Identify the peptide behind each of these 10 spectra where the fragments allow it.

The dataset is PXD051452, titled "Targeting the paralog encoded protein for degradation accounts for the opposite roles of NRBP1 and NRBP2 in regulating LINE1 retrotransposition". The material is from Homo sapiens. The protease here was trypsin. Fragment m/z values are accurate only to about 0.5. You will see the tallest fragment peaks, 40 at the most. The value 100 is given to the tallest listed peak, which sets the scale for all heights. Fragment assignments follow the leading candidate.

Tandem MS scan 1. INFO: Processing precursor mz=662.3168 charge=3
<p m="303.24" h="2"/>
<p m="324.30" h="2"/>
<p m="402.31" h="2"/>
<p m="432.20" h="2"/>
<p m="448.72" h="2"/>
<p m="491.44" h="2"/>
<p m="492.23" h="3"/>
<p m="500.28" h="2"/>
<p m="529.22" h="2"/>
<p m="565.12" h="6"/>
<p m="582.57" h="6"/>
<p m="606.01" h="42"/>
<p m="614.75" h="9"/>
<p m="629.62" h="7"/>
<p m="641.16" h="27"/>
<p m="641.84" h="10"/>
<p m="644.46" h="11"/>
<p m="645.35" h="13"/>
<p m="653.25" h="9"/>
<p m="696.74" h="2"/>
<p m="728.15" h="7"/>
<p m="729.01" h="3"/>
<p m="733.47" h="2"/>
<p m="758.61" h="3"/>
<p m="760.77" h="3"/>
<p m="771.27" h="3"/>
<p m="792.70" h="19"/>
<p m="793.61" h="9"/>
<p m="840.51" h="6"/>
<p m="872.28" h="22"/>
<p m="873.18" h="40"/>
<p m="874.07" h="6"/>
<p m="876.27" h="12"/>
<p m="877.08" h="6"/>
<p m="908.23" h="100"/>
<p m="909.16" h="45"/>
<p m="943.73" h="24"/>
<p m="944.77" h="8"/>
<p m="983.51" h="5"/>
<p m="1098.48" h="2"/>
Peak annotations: b4+ at 402.31, b9++ at 491.44, y15+++ or y10-H2O++ at 606.01, y10++ or b11++ at 614.75, b6+ at 644.46, y12++ at 728.15, y13++ at 792.70, y14++ at 872.28, y15++ at 908.23, y16++ at 943.73
Proposed sequence: VAAC(+57.02)ELLHSM(+15.99)VM(+31.99)FMLGK
How sure: 45%
Other contenders: VAAC(+57.02)ELLHSMVM(+31.99)FM(+15.99)LGK, 30%; VAAC(+57.02)ELLHSM(+15.99)VMFM(+31.99)LGK, 15%
Source protein: DNA-dependent protein kinase catalytic subunit (PRKDC, P78527)
Location: 928-944
Measured neutral mass: 1983.929 Da

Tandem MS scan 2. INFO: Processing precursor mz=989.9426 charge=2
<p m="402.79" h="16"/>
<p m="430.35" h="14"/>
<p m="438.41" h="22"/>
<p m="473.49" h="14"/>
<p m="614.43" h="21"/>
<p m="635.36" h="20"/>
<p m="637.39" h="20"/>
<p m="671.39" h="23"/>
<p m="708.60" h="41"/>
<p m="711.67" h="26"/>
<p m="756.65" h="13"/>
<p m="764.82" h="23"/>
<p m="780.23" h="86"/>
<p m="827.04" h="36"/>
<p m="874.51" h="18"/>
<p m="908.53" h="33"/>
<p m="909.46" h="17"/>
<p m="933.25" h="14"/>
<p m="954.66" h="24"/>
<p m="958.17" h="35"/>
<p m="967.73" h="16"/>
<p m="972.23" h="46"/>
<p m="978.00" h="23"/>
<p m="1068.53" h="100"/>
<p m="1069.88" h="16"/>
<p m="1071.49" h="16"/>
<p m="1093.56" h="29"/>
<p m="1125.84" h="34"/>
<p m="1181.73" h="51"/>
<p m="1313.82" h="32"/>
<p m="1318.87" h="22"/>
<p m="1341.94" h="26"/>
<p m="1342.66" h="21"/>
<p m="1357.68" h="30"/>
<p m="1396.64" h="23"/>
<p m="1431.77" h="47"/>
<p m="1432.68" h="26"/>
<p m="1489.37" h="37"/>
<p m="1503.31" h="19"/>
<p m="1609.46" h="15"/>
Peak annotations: b6+ at 635.36, y5+ at 637.39, y6+ at 708.60, y8+ at 908.53, y8+ 13C at 909.46, y9+ at 1068.53, b9+ at 1071.49, y10+ at 1181.73, b12+ at 1342.66, y12+ at 1431.77, y12+ 13C at 1432.68
Proposed sequence: (+26.02)-TYDAASYIC(+57.02)EAAFDEVK
How sure: 85%
Other contenders: something else, 15%
Modified residues: an acetaldehyde adduct on the N-terminus and carbamidomethylation on C9
Mass error: +2.0 ppm
Source protein: Lamina-associated polypeptide 2, isoform alpha (TMPO, P42166)
Location: 621-637
Measured neutral mass: 1977.871 Da
Order not shown by the fragments: T1-A5, E10-A11, F13-K17

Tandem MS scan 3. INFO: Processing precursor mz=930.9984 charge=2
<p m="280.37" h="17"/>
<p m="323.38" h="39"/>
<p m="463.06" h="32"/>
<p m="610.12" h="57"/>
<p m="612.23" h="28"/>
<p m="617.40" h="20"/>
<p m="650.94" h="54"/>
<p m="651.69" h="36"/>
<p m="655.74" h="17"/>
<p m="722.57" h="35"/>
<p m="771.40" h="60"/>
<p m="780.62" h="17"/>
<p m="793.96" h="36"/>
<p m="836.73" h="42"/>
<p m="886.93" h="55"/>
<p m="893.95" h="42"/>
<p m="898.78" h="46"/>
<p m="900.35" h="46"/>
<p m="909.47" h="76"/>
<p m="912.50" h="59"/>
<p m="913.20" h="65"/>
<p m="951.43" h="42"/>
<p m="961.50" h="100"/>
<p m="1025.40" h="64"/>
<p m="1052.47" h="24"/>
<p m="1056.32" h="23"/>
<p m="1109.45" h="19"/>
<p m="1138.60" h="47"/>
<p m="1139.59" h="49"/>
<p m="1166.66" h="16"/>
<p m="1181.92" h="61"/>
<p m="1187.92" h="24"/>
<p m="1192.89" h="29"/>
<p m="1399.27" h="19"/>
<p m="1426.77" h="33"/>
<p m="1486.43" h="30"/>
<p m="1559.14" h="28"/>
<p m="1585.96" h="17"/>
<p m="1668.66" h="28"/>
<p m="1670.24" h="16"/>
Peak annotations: b4+ at 463.06, b5+ at 610.12, y11-H2O++ at 617.40, y6+ at 722.57, b7+ at 836.73, b8+ at 951.43, y9+ at 1025.40, b9+ at 1052.47, y10+ at 1138.60, b10+ at 1139.59, b13-H2O+ at 1426.77, b15-H2O+ at 1668.66
Proposed sequence: (+26.02)-PILLFLIDTSASM(+15.99)NQR
How sure: 90%
Other contenders: none
Modified residues: an acetaldehyde adduct on the N-terminus and oxidation on M13
Mass error: +0.4 ppm
Measured neutral mass: 1859.982 Da
Order not shown by the fragments: P1-L4, A11-R16

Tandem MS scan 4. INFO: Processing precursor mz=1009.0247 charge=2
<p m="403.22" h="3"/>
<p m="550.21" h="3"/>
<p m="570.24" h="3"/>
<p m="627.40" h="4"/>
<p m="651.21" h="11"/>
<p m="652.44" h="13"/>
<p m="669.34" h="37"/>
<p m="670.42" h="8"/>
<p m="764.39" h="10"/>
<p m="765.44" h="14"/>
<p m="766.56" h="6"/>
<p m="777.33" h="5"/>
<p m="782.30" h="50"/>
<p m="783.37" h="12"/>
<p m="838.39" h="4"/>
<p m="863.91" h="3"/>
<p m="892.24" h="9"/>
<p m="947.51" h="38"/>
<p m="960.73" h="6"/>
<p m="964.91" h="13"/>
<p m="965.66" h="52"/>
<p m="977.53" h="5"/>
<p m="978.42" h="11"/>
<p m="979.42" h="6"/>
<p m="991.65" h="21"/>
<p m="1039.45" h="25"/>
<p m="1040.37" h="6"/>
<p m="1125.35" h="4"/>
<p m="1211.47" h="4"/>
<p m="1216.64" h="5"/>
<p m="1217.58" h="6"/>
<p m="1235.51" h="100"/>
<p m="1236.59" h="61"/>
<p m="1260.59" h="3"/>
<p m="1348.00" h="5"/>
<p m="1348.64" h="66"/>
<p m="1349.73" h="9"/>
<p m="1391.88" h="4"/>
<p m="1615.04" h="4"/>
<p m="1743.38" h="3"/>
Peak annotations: y3+ at 403.22, y4+ at 550.21, b5+ at 570.24, b6-H2O+ at 651.21, b6-NH3+ at 652.44, b6+ at 669.34, b6+ 13C at 670.42, b7-H2O+ at 764.39, b7-NH3+ at 765.44, b7-NH3+ 13C at 766.56, y6+ at 777.33, b7+ at 782.30, b7+ 13C at 783.37, y14++ at 838.39, y7+ at 892.24, b9+ at 978.42, b9+ 13C at 979.42, y8+ at 1039.45, y8+ 13C at 1040.37, y10-H2O+ at 1217.58, y10+ at 1235.51, y10+ 13C at 1236.59, y11+ at 1348.64, y11+ 13C at 1349.73
Proposed sequence: (+42.01)-ISVNNVLPVFDNLM(+15.99)QQK
How sure: 65%
Other contenders: something else, 35%
Measured neutral mass: 2016.035 Da

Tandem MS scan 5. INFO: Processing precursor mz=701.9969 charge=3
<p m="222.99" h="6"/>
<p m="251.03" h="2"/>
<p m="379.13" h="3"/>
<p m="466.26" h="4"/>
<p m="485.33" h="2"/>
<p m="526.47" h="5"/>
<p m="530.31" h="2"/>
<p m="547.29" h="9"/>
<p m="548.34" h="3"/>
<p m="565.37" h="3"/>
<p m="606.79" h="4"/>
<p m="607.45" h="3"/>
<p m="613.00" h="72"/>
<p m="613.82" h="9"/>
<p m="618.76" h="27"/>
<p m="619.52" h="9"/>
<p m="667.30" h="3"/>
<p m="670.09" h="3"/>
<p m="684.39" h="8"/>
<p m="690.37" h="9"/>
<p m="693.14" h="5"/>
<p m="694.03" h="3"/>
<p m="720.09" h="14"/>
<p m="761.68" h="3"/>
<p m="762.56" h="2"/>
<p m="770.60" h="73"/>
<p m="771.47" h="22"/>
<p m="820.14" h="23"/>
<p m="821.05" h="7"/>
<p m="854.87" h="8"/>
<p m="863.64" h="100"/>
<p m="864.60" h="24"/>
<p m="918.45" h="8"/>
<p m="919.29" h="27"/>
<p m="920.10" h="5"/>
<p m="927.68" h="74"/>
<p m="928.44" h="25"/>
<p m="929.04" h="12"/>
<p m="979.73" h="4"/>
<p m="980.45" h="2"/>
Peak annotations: a2+ at 222.99, b2+ at 251.03, b3+ at 379.13, b4+ at 466.26, y9++ at 526.47, b5-H2O+ or y14+++ at 547.29, b5+ at 565.37, y16+++ at 618.76, y6+ at 684.39, y12++ at 720.09, y13++ at 770.60, y14++ at 820.14, y15++ at 863.64, y16-H2O++ at 918.45, y16++ at 927.68, b17++ at 979.73
Proposed sequence: SYQSVTC(+57.02)QVTHEGHTVE(+14.02)K
How sure: 65%
Other contenders: SYQSVTC(+57.02)QVTHE(+14.02)GHTVEK, 15%; something else, 20%
Measured neutral mass: 2102.969 Da

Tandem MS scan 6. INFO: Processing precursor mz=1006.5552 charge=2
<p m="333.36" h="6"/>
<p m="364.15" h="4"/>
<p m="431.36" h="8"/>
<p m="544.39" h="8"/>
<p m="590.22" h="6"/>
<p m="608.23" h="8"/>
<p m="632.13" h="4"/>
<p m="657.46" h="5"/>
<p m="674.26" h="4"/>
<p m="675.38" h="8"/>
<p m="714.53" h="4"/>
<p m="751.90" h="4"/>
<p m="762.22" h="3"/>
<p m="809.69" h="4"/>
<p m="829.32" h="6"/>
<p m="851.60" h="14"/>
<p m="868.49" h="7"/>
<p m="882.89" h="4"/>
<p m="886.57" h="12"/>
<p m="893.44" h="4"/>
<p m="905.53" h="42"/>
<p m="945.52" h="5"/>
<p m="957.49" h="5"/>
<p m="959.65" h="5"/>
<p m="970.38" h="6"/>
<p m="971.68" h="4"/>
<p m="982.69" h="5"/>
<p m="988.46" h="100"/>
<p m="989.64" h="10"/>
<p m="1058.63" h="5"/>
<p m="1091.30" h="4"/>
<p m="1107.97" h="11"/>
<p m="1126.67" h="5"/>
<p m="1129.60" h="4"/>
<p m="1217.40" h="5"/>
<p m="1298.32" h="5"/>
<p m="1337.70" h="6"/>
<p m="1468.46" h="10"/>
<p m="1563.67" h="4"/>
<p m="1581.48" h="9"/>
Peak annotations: y3+ at 431.36, y4+ at 544.39, y5+ at 657.46, y6+ at 714.53, y7+ at 829.32, y8-H2O+ at 868.49, y8+ at 886.57, y9+ at 957.49, y10+ at 1058.63, b12+ at 1126.67, y11+ at 1129.60, b15-H2O+ at 1337.70, b16+ at 1468.46, b17-H2O+ at 1563.67
Proposed sequence: AAELIANSLATAGDGLIE(+14.02)LR
How sure: 40%
Other contenders: something else, 60%
Measured neutral mass: 2011.096 Da

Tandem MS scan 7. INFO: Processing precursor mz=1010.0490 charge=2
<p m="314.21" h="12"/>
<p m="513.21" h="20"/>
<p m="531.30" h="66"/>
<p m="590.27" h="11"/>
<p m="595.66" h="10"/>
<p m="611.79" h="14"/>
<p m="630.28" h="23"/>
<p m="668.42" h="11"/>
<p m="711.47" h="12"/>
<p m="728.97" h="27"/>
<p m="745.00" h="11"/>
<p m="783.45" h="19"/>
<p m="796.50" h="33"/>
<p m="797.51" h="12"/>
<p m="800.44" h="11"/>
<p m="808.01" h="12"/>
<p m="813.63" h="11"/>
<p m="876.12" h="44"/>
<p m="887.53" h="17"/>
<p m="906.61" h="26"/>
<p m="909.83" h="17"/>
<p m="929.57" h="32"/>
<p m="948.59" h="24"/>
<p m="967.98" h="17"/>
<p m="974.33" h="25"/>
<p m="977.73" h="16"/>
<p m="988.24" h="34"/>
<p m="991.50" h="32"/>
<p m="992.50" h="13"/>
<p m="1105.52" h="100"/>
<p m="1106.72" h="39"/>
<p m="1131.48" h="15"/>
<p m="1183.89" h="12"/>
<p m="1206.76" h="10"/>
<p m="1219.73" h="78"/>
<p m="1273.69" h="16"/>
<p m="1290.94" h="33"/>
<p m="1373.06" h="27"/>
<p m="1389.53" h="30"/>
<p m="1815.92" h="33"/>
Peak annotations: b4-H2O+ at 513.21, b4+ at 531.30, b5+ at 630.28, b6-H2O+ at 711.47, y14++ at 745.00, y7+ at 796.50, y7+ 13C at 797.51, b7+ at 800.44, y16++ at 876.12, y9-NH3+ at 991.50, y9-NH3+ 13C at 992.50, y10+ at 1105.52, b11-NH3+ at 1206.76, y11+ at 1219.73, y12-NH3+ at 1273.69, y12+ at 1290.94, y13+ at 1389.53, b16+ at 1815.92
Proposed sequence: (+26.02)-ELFDVVANPLVNDLIHGK
How sure: 40%
Other contenders: something else, 60%
Measured neutral mass: 2018.083 Da

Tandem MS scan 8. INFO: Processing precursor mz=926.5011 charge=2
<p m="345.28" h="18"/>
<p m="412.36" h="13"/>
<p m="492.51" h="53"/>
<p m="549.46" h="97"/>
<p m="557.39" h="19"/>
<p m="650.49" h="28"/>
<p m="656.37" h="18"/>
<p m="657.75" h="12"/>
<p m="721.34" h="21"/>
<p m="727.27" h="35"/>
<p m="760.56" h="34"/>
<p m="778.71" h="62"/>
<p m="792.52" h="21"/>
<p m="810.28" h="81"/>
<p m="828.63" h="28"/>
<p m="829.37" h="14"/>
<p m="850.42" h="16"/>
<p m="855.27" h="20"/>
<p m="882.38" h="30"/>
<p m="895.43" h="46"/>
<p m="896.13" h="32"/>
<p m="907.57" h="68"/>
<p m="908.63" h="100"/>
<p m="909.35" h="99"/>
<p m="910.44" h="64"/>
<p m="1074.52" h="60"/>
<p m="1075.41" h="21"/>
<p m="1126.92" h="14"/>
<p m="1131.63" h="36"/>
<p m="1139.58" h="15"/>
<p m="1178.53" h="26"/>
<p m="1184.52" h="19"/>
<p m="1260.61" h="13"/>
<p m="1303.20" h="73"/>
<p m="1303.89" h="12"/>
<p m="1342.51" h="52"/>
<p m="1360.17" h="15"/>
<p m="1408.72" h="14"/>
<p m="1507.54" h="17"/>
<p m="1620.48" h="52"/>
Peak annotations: y3+ at 345.28, y4+ at 492.51, y5+ at 549.46, b6+ at 557.39, y6+ at 650.49, b7+ at 656.37, y7+ at 721.34, b8+ at 727.27, y8+ at 778.71, b9+ at 828.63, b11+ at 1074.52, b11+ 13C at 1075.41, b12+ at 1131.63, y12-H2O+ at 1178.53, b13-H2O+ at 1184.52, b14+ at 1303.89, y14+ at 1408.72
Proposed sequence: (+26.02)-SSVSGIVATVFGATGFLGR
How sure: 90%
Other contenders: none
Modified residues: an acetaldehyde adduct on the N-terminus
Mass error: -0.8 ppm
Source protein: NADH dehydrogenase [ubiquinone] 1 alpha subcomplex subunit 9, mitochondrial (NDUFA9, Q16795)
Location: 49-67
Measured neutral mass: 1850.988 Da
Order not shown by the fragments: S1-G5, V10-F11, L17-R19

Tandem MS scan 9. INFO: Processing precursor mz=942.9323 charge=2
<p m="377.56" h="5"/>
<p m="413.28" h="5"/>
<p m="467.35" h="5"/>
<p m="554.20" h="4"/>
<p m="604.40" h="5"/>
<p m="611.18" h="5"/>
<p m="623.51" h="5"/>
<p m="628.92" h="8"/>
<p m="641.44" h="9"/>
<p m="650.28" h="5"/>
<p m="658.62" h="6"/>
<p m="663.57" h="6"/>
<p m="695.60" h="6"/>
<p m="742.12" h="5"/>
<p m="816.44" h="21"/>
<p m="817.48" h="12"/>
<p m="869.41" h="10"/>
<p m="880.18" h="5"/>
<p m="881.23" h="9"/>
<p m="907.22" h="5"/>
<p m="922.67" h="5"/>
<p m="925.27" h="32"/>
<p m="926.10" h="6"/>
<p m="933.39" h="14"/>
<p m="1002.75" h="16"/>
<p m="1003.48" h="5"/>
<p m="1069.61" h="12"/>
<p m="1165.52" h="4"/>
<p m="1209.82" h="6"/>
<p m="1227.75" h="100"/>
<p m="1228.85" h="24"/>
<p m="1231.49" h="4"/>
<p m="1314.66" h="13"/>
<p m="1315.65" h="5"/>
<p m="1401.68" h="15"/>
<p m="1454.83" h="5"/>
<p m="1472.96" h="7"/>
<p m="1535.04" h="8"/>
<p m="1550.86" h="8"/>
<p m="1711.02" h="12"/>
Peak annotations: b3+ at 413.28, b4-NH3+ at 467.35, b6-NH3+ at 641.44, b6+ at 658.62, y8+ at 816.44, y8+ 13C at 817.48, b10-H2O+ at 922.67, y10+ at 1002.75, b11+ at 1069.61, y13-H2O+ at 1209.82, y13+ at 1227.75, y13+ 13C at 1228.85, y14+ at 1314.66, y14+ 13C at 1315.65, y15+ at 1401.68, y16-H2O+ at 1454.83, y16+ at 1472.96, b18+ at 1711.02
Proposed sequence: (+26.02)-KEEASSPGAGEGPAEEGTR
How sure: 40%
Other contenders: something else, 60%
Measured neutral mass: 1883.850 Da

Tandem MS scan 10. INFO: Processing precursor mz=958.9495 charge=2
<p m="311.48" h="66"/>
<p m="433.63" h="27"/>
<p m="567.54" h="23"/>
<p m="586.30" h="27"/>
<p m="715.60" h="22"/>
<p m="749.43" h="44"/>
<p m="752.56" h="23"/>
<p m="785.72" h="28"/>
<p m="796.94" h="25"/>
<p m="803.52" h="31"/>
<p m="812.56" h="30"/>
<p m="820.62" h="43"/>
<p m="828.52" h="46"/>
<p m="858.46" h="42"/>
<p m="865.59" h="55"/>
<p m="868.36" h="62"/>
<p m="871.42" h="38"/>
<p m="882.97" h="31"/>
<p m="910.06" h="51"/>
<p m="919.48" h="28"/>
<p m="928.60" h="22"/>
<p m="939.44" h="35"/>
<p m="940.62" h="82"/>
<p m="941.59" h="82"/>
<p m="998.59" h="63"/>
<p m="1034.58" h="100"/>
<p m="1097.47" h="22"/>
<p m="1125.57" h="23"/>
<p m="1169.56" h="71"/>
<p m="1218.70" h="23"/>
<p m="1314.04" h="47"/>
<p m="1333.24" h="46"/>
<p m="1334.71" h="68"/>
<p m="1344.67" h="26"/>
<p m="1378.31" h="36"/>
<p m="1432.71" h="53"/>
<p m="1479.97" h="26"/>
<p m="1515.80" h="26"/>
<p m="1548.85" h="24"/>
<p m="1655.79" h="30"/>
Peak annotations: b5-NH3+ at 567.54, y4+ at 586.30, y5+ at 749.43, b7+ at 812.56, y6+ at 820.62, y7+ at 919.48, b9+ at 998.59, y8+ at 1034.58, b10+ at 1097.47, y10+ at 1218.70, y12+ at 1432.71
Proposed sequence: (+26.02)-TQNDVDIADVAYYFEK
How sure: 75%
Other contenders: something else, 25%
Measured neutral mass: 1915.884 Da